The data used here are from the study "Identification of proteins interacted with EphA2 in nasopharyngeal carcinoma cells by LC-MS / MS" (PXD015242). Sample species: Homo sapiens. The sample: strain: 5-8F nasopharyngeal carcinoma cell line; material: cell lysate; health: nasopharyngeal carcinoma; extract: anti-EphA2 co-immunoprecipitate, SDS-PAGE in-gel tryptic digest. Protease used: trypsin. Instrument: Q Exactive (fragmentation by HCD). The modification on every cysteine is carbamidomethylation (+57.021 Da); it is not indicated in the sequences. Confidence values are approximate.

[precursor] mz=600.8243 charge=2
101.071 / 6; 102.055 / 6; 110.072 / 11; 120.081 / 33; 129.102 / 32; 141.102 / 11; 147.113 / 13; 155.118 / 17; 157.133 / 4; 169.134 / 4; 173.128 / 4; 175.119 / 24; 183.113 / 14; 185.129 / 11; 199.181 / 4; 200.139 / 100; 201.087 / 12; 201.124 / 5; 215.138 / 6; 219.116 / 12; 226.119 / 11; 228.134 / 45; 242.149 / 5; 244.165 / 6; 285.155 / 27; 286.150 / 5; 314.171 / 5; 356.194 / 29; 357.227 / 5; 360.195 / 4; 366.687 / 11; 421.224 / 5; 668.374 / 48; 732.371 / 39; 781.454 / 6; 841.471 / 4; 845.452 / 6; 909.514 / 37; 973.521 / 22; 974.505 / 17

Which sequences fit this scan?
NIGALPVDM[+15.9949]VR
Match confidence: 99%
Next best: nothing close

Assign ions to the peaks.
- 200.139: a2
- 668.374: y6-CH4SO
- 228.134: b2
- 732.371: y6
- 909.514: y9-CH4SO
- 356.194: b4
- 285.155: b3
- 175.119: y1
- 973.521: y9
- 366.687: y6 2+
- 185.129: int AL
- 781.454: y7-CH4SO
- 845.452: y7
- 421.224: y3
- 242.149: int IGA
- 357.227: y3-CH4SO
- 157.133: int AL-CO

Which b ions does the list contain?
b2, b3 and b4.

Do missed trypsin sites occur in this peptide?
No site was missed.